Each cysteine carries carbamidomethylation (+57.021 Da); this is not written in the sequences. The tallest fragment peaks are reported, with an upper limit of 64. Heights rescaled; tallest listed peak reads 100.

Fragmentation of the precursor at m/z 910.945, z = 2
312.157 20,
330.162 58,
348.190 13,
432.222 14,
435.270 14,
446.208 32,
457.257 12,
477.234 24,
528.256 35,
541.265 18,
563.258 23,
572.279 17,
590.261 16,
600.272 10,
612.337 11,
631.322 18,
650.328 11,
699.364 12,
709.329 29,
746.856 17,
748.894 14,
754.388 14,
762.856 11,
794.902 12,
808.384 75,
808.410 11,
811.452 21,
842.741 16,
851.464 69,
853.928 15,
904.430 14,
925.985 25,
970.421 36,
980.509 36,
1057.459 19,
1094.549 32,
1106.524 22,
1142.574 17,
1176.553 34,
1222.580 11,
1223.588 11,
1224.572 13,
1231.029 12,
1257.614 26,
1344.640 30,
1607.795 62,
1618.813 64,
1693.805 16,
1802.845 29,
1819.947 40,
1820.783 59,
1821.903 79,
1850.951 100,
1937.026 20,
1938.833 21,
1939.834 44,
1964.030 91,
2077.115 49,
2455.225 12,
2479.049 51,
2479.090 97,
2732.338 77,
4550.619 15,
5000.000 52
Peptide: DTLFSYNESSELFLR
Chance of being right: 0.99
PTMs: none | Elemental formula: C82H121N19O28 | Calculated monoisotopic mass: 1819.8628 Da | Explained intensity: 20% | Cleavages seen: 8 of 14 | Precursor neutral mass: 1819.875 Da
Labelled peaks: y3 = 435.270, y7 = 851.464, y8 = 980.509, y9 = 1094.549, y10 = 1257.614, y11 = 1344.640, b3 = 330.162, b4 = 477.234, b8 = 970.421, b9 = 1057.459, b3-H2O = 312.157, b6-H2O = 709.329

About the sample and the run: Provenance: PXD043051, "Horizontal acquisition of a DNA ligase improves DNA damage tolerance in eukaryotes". The specimen is from Adineta vaga. Recorded for this sample: material: whole animal soluble protein extract. Protein digestion was performed with trypsin. The mass spectrometer used for acquisition was timsTOF Pro.